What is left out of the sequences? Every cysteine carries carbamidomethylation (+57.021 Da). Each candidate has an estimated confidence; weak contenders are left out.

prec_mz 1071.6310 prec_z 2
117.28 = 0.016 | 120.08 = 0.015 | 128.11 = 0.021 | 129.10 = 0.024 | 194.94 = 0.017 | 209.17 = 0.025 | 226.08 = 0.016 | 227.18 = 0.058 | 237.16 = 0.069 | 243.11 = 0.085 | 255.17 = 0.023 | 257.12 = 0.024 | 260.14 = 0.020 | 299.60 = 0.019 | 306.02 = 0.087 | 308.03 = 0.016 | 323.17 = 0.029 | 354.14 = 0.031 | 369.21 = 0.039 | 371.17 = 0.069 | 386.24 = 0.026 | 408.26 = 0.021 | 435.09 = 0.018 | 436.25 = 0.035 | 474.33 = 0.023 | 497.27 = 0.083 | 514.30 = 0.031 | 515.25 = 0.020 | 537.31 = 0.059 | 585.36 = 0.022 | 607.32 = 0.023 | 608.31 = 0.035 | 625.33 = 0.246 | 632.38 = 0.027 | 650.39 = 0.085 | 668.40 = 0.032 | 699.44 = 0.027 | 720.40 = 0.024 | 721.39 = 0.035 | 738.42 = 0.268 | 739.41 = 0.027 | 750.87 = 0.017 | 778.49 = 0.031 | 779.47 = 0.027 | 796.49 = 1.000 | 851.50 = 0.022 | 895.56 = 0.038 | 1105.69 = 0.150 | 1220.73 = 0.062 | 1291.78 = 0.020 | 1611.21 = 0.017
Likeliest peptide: (+42.01)-LVNQQLLADPLVPPQLTIK (prob. 0.85) / other (prob. 0.15)
Formula: C99H168N24O28
Error: +0.7 ppm
Share of listed intensity explained: 86%
Bonds covered: 12 of 18
Protein: NADH-ubiquinone oxidoreductase 75 kDa subunit, mitochondrial (NDUFS1, P28331)
Taxon: Homo sapiens
Observed mass: 2141.247 Da
Order taken from the database: L1-V2, P10-L11, P14-Q15, L16-K19
What each peak is:
474.33 → y4
699.44 → y6 +PQ
796.49 → y7 +P
895.56 → y8 +V
1105.69 → y10 +PL
1220.73 → y11 +D
1291.78 → y12 +A
255.17 → b2 +(+42.01)-LV
369.21 → b3 +N
497.27 → b4 +Q
625.33 → b5 +Q
738.42 → b6 +L
851.50 → b7 +L
129.10 → y1-H2O
585.36 → y5-NH3
778.49 → y7-H2O
779.47 → y7-NH3
237.16 → b2-H2O
607.32 → b5-H2O
608.31 → b5-NH3
720.40 → b6-H2O
721.39 → b6-NH3
128.11 → a1
227.18 → a2
243.11 → NQ internal
257.12 → QQ internal
323.17 → PPQ internal
371.17 → NQQ internal
436.25 → PPQL internal
537.31 → PPQLT internal
632.38 → PLVPPQ internal
650.39 → PPQLTI internal

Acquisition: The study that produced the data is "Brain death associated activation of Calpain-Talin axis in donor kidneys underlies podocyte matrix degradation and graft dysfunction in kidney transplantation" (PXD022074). The sample was prepared from Homo sapiens. The digesting enzyme was trypsin. The peptides were measured on Q Exactive HF.